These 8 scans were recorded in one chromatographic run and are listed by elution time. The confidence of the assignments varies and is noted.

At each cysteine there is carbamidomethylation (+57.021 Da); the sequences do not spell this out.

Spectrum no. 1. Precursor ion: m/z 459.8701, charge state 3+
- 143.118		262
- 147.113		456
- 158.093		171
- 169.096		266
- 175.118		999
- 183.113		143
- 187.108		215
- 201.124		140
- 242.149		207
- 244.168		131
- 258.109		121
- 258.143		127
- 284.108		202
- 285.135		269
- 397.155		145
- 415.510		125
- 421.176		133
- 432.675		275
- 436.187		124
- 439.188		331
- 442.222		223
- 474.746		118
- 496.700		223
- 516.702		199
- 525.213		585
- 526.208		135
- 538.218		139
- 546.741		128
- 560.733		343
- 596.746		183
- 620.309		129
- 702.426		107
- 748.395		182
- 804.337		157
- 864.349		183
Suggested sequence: unknown

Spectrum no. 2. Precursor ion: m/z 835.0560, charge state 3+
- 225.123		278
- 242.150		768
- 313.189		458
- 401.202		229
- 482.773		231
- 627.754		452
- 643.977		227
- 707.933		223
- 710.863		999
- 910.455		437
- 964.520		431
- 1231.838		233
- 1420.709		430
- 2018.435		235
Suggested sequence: unassigned

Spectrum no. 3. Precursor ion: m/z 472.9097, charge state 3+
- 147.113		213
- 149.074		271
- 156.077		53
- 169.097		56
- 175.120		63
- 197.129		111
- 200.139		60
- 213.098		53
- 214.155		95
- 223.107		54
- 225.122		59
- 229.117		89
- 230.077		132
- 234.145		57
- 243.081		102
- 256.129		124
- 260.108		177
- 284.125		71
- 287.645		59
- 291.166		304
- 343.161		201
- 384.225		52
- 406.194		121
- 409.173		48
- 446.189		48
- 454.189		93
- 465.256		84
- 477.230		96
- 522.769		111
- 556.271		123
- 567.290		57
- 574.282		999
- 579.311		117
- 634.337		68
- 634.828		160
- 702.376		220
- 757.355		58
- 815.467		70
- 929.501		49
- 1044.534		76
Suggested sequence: EVVERMVADPGSK
Assignment confidence: moderate, 80%
Other candidates: other - very weak, 20%
Peaks accounted for:
- 147.113		213 y1
- 149.074		271 unknown
- 156.077		53 unknown
- 169.097		56 unknown
- 175.120		63 unknown
- 197.129		111 unknown
- 200.139		60 unknown
- 213.098		53 unknown
- 214.155		95 unknown
- 223.107		54 unknown
- 225.122		59 unknown
- 229.117		89 b2
- 230.077		132 unknown
- 234.145		57 y2
- 243.081		102 unknown
- 256.129		124 unknown
- 260.108		177 unknown
- 284.125		71 ADP internal
- 287.645		59 y6++
- 291.166		304 y3
- 343.161		201 unknown
- 384.225		52 unknown
- 406.194		121 unknown
- 409.173		48 unknown
- 446.189		48 unknown
- 454.189		93 unknown
- 465.256		84 unknown
- 477.230		96 unknown
- 522.769		111 unknown
- 556.271		123 y6-H2O
- 567.290		57 unknown
- 574.282		999 y6
- 579.311		117 unknown
- 634.337		68 unknown
- 634.828		160 unknown
- 702.376		220 unknown
- 757.355		58 unknown
- 815.467		70 unknown
- 929.501		49 unknown
- 1044.534		76 unknown

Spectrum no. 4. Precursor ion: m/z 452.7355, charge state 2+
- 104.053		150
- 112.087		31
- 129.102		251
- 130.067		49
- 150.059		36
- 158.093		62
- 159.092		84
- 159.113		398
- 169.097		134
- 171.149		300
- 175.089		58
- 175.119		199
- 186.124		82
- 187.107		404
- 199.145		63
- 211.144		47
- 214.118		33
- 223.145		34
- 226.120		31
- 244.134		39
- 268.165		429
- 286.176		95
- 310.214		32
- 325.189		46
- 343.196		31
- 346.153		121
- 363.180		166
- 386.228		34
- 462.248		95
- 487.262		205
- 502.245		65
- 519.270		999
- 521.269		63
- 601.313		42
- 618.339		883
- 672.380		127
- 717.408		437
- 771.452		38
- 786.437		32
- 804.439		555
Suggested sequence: KGEAWSAR
Assignment confidence: very weak, 25%
Other candidates: other - moderate, 75%
Peaks accounted for:
- 104.053		150 unknown
- 112.087		31 Imm-R-NH3
- 129.102		251 unknown
- 130.067		49 unknown
- 150.059		36 unknown
- 158.093		62 y1-NH3
- 159.092		84 Imm-W
- 159.113		398 unknown
- 169.097		134 b2-NH3
- 171.149		300 unknown
- 175.089		58 unknown
- 175.119		199 y1
- 186.124		82 b2
- 187.107		404 unknown
- 199.145		63 unknown
- 211.144		47 unknown
- 214.118		33 unknown
- 223.145		34 unknown
- 226.120		31 unknown
- 244.134		39 unknown
- 268.165		429 unknown
- 286.176		95 unknown
- 310.214		32 unknown
- 325.189		46 unknown
- 343.196		31 unknown
- 346.153		121 unknown
- 363.180		166 unknown
- 386.228		34 unknown
- 462.248		95 unknown
- 487.262		205 unknown
- 502.245		65 y4-NH3
- 519.270		999 y4
- 521.269		63 unknown
- 601.313		42 unknown
- 618.339		883 unknown
- 672.380		127 unknown
- 717.408		437 unknown
- 771.452		38 unknown
- 786.437		32 unknown
- 804.439		555 unknown

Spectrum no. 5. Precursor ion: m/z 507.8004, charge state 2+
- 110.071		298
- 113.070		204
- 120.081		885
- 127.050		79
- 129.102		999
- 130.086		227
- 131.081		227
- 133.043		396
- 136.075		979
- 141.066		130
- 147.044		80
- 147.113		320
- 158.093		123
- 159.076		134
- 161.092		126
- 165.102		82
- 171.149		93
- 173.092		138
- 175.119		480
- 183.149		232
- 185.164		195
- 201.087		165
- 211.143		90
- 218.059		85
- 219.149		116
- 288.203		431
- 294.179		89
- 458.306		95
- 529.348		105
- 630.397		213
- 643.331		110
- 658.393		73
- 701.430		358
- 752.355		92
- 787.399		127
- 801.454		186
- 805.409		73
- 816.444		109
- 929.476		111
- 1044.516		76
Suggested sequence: EAIATAALVR
Assignment confidence: strong, 95%
Other candidates: -
Mods: none | Molecular formula: C44H79N13O14 | Bond coverage: 6 of 9
Peaks accounted for:
- 110.071		298 unknown
- 113.070		204 unknown
- 120.081		885 unknown
- 127.050		79 unknown
- 129.102		999 unknown
- 130.086		227 unknown
- 131.081		227 unknown
- 133.043		396 unknown
- 136.075		979 unknown
- 141.066		130 unknown
- 147.044		80 unknown
- 147.113		320 unknown
- 158.093		123 y1-NH3
- 159.076		134 unknown
- 161.092		126 unknown
- 165.102		82 unknown
- 171.149		93 unknown
- 173.092		138 a2
- 175.119		480 y1
- 183.149		232 unknown
- 185.164		195 unknown
- 201.087		165 b2
- 211.143		90 unknown
- 218.059		85 unknown
- 219.149		116 unknown
- 288.203		431 unknown
- 294.179		89 unknown
- 458.306		95 y4
- 529.348		105 y5
- 630.397		213 y6
- 643.331		110 unknown
- 658.393		73 unknown
- 701.430		358 y7
- 752.355		92 unknown
- 787.399		127 unknown
- 801.454		186 unknown
- 805.409		73 unknown
- 816.444		109 unknown
- 929.476		111 unknown
- 1044.516		76 unknown

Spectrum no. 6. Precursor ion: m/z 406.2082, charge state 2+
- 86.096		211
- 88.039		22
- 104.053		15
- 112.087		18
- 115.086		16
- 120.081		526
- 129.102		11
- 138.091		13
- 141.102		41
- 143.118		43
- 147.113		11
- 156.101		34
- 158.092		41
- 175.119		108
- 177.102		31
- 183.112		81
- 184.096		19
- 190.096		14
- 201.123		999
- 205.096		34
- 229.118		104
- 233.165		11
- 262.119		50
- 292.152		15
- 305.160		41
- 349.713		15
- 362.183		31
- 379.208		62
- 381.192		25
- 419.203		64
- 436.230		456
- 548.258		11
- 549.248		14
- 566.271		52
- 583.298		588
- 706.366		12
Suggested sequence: DLFGGFR
Assignment confidence: moderate, 75%
Other candidates: other - very weak, 25%
Peaks accounted for:
- 86.096		211 Imm-L/I
- 88.039		22 a1
- 104.053		15 unknown
- 112.087		18 Imm-R-NH3
- 115.086		16 unknown
- 120.081		526 Imm-F
- 129.102		11 unknown
- 138.091		13 unknown
- 141.102		41 unknown
- 143.118		43 unknown
- 147.113		11 unknown
- 156.101		34 unknown
- 158.092		41 y1-NH3
- 175.119		108 y1
- 177.102		31 FG-CO internal
- 183.112		81 unknown
- 184.096		19 unknown
- 190.096		14 unknown
- 201.123		999 a2
- 205.096		34 FG internal
- 229.118		104 b2
- 233.165		11 unknown
- 262.119		50 FGG internal
- 292.152		15 y5++
- 305.160		41 y2-NH3
- 349.713		15 unknown
- 362.183		31 y3-NH3
- 379.208		62 y3
- 381.192		25 unknown
- 419.203		64 y4-NH3
- 436.230		456 y4
- 548.258		11 unknown
- 549.248		14 unknown
- 566.271		52 y5-NH3
- 583.298		588 y5
- 706.366		12 unknown

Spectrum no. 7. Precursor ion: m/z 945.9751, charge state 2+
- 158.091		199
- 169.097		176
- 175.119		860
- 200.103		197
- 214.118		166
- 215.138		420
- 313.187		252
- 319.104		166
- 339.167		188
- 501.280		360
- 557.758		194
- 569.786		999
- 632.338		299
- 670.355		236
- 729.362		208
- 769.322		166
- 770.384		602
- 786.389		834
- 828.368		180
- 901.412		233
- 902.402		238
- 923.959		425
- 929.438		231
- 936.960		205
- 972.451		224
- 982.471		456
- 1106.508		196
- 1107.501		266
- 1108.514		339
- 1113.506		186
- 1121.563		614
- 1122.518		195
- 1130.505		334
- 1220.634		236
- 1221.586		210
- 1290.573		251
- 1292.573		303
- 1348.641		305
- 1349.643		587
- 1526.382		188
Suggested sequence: ITYFLDRPDVMTTYR
Assignment confidence: strong, 90%
Other candidates: -
Mods: none | Molecular formula: C86H131N21O25S | Bond coverage: 6 of 14
Peaks accounted for:
- 158.091		199 y1-NH3
- 169.097		176 unknown
- 175.119		860 y1
- 200.103		197 unknown
- 214.118		166 unknown
- 215.138		420 b2
- 313.187		252 unknown
- 319.104		166 unknown
- 339.167		188 unknown
- 501.280		360 unknown
- 557.758		194 unknown
- 569.786		999 y9++
- 632.338		299 unknown
- 670.355		236 unknown
- 729.362		208 unknown
- 769.322		166 unknown
- 770.384		602 y6
- 786.389		834 unknown
- 828.368		180 unknown
- 901.412		233 unknown
- 902.402		238 unknown
- 923.959		425 unknown
- 929.438		231 unknown
- 936.960		205 parent-H2O++
- 972.451		224 unknown
- 982.471		456 y8
- 1106.508		196 unknown
- 1107.501		266 unknown
- 1108.514		339 unknown
- 1113.506		186 unknown
- 1121.563		614 b9
- 1122.518		195 unknown
- 1130.505		334 unknown
- 1220.634		236 b10
- 1221.586		210 unknown
- 1290.573		251 unknown
- 1292.573		303 unknown
- 1348.641		305 unknown
- 1349.643		587 y11-NH3
- 1526.382		188 unknown

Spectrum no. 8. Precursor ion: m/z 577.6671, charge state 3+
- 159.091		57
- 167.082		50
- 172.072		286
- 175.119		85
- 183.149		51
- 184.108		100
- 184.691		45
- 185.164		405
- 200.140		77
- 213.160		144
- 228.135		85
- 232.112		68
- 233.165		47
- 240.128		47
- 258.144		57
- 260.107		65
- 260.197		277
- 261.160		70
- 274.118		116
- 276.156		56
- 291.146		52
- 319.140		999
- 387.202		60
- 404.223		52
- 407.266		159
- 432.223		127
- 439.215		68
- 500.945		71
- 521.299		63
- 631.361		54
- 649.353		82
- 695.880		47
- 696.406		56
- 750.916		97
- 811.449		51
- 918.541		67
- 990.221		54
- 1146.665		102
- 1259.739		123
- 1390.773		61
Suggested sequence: no confident match

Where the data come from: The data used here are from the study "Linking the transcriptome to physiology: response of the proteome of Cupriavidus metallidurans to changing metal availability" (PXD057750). Taxonomy: Cupriavidus metallidurans CH34. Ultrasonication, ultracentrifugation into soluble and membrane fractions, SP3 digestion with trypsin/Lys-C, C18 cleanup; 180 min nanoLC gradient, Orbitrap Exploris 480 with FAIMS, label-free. Recorded for this sample: medium: Tris-buffered mineral salt medium with sodium gluconate. enzyme=trypsin. Spectra were recorded on Orbitrap Exploris 480 using HCD fragmentation.